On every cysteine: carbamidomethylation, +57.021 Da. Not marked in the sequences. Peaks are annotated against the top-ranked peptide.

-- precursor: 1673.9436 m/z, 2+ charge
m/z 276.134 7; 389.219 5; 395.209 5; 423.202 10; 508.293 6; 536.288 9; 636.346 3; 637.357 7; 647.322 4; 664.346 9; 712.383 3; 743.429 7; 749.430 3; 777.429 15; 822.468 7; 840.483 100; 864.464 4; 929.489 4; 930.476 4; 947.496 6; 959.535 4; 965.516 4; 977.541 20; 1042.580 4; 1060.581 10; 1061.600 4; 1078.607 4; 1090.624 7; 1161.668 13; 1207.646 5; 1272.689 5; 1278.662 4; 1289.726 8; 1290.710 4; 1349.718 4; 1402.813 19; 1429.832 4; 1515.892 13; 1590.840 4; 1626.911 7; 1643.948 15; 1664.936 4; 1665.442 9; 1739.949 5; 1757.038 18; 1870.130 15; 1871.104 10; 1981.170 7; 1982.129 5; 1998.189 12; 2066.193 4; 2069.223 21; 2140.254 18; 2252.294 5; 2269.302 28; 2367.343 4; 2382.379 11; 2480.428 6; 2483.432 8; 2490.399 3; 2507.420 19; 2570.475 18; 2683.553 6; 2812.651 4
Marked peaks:
ion	m/z
b3	276.134
internal-FIQ	389.219
a4	395.209
b4	423.202
a5	508.293
b5	536.288
internal-PPLTID	637.357
b6-NH3	647.322
b6	664.346
y7	743.429
b7	777.429
y15++	822.468
y8	840.483
b8	864.464
b9-H2O	947.496
y9-H2O	959.535
b9	965.516
y9	977.541
b10-H2O	1060.581
b10	1078.607
y10	1090.624
y11	1161.668
b11	1207.646
y12-NH3	1272.689
b12	1278.662
y12	1289.726
b13	1349.718
y13	1402.813
y14	1515.892
b15	1590.840
y15-NH3	1626.911
y15	1643.948
precursor-H2O++	1664.936
precursor-NH3++	1665.442
y16	1757.038
y17	1870.130
y18-NH3	1981.170
y18	1998.189
y19	2069.223
y20	2140.254
y21-NH3	2252.294
y21	2269.302
y22	2382.379
y23	2483.432
b23-NH3	2490.399
b23	2507.420
y24	2570.475
y25	2683.553
Leading candidate: GFAFIQLSTIEAAQLLQILQALHPPLTIDGK
Match confidence: almost certain
Not ruled out: -
Mods: none
Theoretical neutral mass: 3345.8700 Da
Error: +0.8 ppm
Intensity explained: 89%
Backbone bonds with an ion: 22 of 30
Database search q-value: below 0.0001
Source protein: Isoform 2 of RNA-binding protein 10 (RBM10, P98175-2)
Taxon: Homo sapiens
Observed mass: 3345.873 Da
Order taken from the database: G1-A3, P25-K31

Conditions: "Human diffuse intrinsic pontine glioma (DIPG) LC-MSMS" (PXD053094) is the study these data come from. The sample material stems from Homo sapiens. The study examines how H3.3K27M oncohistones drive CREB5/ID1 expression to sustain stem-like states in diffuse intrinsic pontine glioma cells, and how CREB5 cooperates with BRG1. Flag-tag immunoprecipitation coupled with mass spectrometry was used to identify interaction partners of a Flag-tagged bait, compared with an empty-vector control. Proteolytic enzyme: trypsin. Acquisition: HCD on Q Exactive HF.